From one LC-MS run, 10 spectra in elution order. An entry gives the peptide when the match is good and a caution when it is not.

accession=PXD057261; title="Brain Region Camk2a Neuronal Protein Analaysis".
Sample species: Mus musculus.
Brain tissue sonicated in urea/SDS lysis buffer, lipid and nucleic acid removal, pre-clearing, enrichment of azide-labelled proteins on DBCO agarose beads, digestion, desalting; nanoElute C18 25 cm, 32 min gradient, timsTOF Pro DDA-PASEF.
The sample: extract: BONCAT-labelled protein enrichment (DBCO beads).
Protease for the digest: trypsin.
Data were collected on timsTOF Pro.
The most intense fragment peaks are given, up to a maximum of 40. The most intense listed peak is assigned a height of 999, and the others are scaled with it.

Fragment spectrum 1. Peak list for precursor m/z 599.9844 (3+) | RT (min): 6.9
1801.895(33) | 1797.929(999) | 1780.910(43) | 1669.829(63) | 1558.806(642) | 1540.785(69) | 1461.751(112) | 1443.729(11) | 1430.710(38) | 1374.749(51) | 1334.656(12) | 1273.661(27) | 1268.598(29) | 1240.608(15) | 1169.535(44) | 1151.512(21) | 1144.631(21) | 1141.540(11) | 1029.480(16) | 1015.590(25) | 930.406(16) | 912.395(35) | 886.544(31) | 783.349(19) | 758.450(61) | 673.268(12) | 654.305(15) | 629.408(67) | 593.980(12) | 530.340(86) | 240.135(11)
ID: [-18.0106]-EKPSTEEEKEVGGLRK [medium, 75%]
Identified fragments: 530.340 = y5; 629.408 = y6; 758.450 = y7; 886.544 = y8; 1015.590 = y9; 1144.631 = y10; 1273.661 = y11; 1461.751 = y13; 1558.806 = y14; 240.135 = b2; 654.305 = b6; 783.349 = b7; 912.395 = b8; 1169.535 = b10; 1268.598 = b11; 1443.729 = y13-H2O; 1540.785 = y14-H2O; 1151.512 = b10-H2O; 1141.540 = a10; 1240.608 = a11; 593.980 = precursor-H2O^3+; 1797.929 = precursor; 673.268 = internal PSTEEE

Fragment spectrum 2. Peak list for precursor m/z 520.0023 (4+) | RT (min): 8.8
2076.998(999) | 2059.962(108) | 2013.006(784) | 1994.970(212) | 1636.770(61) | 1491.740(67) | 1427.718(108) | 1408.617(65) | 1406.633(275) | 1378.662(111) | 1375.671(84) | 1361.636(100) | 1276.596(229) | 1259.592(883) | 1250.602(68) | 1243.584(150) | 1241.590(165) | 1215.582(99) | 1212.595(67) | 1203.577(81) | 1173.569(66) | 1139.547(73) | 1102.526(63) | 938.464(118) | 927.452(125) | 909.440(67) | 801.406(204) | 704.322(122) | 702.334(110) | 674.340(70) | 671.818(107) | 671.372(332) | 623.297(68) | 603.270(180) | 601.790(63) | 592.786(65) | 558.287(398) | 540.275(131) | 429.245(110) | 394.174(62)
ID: RGQTC[+57.0215]VVHYTGM[+15.9949]LED[-18.0106]GKK [low, 40%]
Identified fragments: 429.245 = y4; 558.287 = y5; 671.372 = y6; 1139.547 = y10; 1276.596 = y11; 1375.671 = y12; 603.270 = b5; 702.334 = b6; 801.406 = b7; 938.464 = b8; 601.790 = b10^2+; 1259.592 = b11; 1406.633 = b12; 540.275 = y5-H2O; 1212.595 = y11-CH4SO; 592.786 = b10-H2O^2+; 1241.590 = b11-H2O; 674.340 = a6; 2076.998 = precursor

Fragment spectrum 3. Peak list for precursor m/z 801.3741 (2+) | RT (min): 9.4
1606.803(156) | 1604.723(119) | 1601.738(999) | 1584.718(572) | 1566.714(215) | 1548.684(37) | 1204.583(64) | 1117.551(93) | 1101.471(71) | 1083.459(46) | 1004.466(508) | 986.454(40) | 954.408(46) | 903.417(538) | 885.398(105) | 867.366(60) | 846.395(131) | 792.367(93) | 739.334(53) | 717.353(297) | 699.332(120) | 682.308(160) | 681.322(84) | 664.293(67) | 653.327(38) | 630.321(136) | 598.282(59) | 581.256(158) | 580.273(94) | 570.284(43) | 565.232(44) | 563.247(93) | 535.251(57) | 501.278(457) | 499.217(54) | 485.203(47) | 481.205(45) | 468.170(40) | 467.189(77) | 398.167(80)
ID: VD[-18.0106]NSSLTGESEPQTR [low, 50%] or VDNS[-18.0106]SLTGESEPQTR [very low, 35%]
The fragments leave the site open.
Identified fragments, assuming the first: 501.278 = y4; 630.321 = y5; 717.353 = y6; 846.395 = y7; 903.417 = y8; 1004.466 = y9; 1117.551 = y10; 1204.583 = y11; 398.167 = b4; 485.203 = b5; 598.282 = b6; 699.332 = b7; 885.398 = b9; 1101.471 = b11; 986.454 = y9-H2O; 467.189 = b5-H2O; 468.170 = b5-NH3; 580.273 = b6-H2O; 581.256 = b6-NH3; 681.322 = b7-H2O; 682.308 = b7-NH3; 1083.459 = b11-H2O; 792.367 = precursor-H2O^2+; 1601.738 = precursor

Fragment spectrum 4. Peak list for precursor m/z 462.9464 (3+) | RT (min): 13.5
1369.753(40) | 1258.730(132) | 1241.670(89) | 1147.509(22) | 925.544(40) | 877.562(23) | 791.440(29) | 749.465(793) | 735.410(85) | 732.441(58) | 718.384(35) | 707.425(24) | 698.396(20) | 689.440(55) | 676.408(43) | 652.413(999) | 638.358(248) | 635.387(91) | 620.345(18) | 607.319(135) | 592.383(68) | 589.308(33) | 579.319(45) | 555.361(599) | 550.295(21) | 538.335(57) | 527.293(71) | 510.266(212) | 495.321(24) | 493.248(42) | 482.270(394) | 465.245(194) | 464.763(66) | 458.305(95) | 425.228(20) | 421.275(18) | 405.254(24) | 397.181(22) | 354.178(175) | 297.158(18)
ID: KGGD[-18.0106]GIKPPPIIGR [fairly high, 85%]
Elemental formula: C63H107N19O16; Mass error: +2.2 ppm
Identified fragments: 458.305 = y4; 555.361 = y5; 652.413 = y6; 749.465 = y7; 877.562 = y8; 1258.730 = y13; 397.181 = b5; 510.266 = b6; 638.358 = b7; 735.410 = b8; 538.335 = y5-NH3; 635.387 = y6-NH3; 732.441 = y7-NH3; 493.248 = b6-NH3; 620.345 = b7-H2O; 718.384 = b8-NH3; 482.270 = a6

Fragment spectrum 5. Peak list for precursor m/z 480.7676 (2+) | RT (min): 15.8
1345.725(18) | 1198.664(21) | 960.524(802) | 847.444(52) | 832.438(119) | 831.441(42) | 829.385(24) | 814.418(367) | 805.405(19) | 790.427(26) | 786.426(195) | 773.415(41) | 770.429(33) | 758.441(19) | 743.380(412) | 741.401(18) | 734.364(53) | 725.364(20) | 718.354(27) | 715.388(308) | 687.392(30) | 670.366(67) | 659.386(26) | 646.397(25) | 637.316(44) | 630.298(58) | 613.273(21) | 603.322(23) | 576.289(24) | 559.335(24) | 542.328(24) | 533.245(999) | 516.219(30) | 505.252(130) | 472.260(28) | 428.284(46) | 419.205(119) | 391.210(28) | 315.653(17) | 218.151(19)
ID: [+27.9949]-SFRNPLAK [fairly high, 85%]
Elemental formula: C43H69N13O12; Mass error: +1.9 ppm
Identified fragments: 218.151 = y2; 428.284 = y4; 542.328 = y5; 419.205 = b3; 533.245 = b4; 630.298 = b5; 315.653 = b5^2+; 743.380 = b6; 814.418 = b7; 516.219 = b4-NH3; 613.273 = b5-NH3; 725.364 = b6-H2O; 391.210 = a3; 505.252 = a4; 715.388 = a6; 786.426 = a7; 960.524 = precursor

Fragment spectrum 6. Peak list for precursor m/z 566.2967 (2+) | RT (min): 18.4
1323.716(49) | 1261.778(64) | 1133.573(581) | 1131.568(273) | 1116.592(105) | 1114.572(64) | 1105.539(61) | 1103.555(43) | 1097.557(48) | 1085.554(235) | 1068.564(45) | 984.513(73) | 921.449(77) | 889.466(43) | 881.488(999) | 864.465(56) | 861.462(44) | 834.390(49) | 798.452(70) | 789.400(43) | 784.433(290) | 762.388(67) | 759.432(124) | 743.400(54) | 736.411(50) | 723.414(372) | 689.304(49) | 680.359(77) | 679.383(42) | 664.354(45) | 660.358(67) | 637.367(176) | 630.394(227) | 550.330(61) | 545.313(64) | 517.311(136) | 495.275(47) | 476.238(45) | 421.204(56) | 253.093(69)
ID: FD[-18.0106]AGELITQR [very low, 30%] or FDAGE[-18.0106]LITQR [very low, 5%]
The fragments leave the site open.
Identified fragments, assuming the first: 517.311 = y4; 630.394 = y5; 759.432 = y6; 984.513 = y9; 798.452 = y7-H2O

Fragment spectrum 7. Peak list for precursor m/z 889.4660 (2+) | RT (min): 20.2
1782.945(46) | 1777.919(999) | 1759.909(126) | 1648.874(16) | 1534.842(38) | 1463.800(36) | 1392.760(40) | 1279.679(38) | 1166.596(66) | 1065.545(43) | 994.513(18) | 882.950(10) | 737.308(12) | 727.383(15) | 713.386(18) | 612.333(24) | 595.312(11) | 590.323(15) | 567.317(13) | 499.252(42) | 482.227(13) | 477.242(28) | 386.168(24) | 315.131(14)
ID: ENAALLTAN[-17.0265]GLHLSQSR [medium, 70%]
Identified fragments: 477.242 = y4; 590.323 = y5; 727.383 = y6; 994.513 = y9; 1065.545 = y10; 1166.596 = y11; 1279.679 = y12; 1392.760 = y13; 1463.800 = y14; 1534.842 = y15; 1648.874 = y16; 315.131 = b3; 386.168 = b4; 499.252 = b5; 612.333 = b6; 713.386 = b7; 482.227 = b5-NH3; 595.312 = b6-NH3; 1777.919 = precursor

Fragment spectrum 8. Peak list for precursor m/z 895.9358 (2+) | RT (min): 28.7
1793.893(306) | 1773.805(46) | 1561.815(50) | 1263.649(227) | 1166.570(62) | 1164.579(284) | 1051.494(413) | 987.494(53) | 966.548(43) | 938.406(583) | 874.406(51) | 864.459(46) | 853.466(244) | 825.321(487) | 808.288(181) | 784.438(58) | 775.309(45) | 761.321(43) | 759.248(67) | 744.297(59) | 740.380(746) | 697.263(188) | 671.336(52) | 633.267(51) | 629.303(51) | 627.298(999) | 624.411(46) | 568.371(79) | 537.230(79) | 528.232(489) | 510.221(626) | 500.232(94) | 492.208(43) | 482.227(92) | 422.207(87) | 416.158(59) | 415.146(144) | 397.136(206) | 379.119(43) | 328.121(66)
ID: [+27.9949]-SDPSIVLLLQC[+57.0215]DM[+15.9949]QK [fairly high, 90%]
Elemental formula: C75H127N19O27S2; Mass error: -1.1 ppm
Identified fragments: 422.207 = y3; 537.230 = y4; 697.263 = y5; 825.321 = y6; 938.406 = y7; 1051.494 = y8; 1164.579 = y9; 1263.649 = y10; 415.146 = b4; 528.232 = b5; 627.298 = b6; 740.380 = b7; 853.466 = b8; 966.548 = b9; 633.267 = y5-CH4SO; 761.321 = y6-CH4SO; 808.288 = y6-NH3; 874.406 = y7-CH4SO; 987.494 = y8-CH4SO; 397.136 = b4-H2O; 510.221 = b5-H2O; 500.232 = a5

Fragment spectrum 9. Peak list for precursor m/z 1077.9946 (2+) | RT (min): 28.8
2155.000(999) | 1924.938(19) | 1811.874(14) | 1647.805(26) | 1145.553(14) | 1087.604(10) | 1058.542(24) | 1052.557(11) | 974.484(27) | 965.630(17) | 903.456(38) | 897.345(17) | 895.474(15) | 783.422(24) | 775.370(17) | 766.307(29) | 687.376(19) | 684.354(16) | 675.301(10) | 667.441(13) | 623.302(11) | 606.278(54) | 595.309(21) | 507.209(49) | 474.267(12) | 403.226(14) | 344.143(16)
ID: [+27.9949]-SDIYVC[+57.0215]MISYAHNVAAQGK [fairly high, 90%]
Elemental formula: C93H143N25O30S2; Mass error: -5.9 ppm
Identified fragments: 403.226 = y4; 474.267 = y5; 687.376 = y7; 895.474 = y9; 1058.542 = y10; 1145.553 = y11; 775.370 = y14^2+; 1811.874 = y16; 1924.938 = y17; 344.143 = b3; 507.209 = b4; 606.278 = b5; 766.307 = b6; 897.345 = b7; 2155.000 = precursor

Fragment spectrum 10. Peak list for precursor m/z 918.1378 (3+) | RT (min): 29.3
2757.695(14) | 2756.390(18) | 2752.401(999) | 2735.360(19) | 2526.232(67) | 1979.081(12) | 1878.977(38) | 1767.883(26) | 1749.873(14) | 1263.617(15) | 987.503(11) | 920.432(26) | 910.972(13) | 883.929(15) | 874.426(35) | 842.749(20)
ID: LIC[+57.0215]C[+57.0215]DILDVLDKH[+57.0215]LIPAANTGESK [very low, 35%]
Identified fragments: 874.426 = y9; 987.503 = y10; 2526.232 = y22; 1263.617 = y22^2+; 842.749 = y22^3+; 1878.977 = b15; 2752.401 = precursor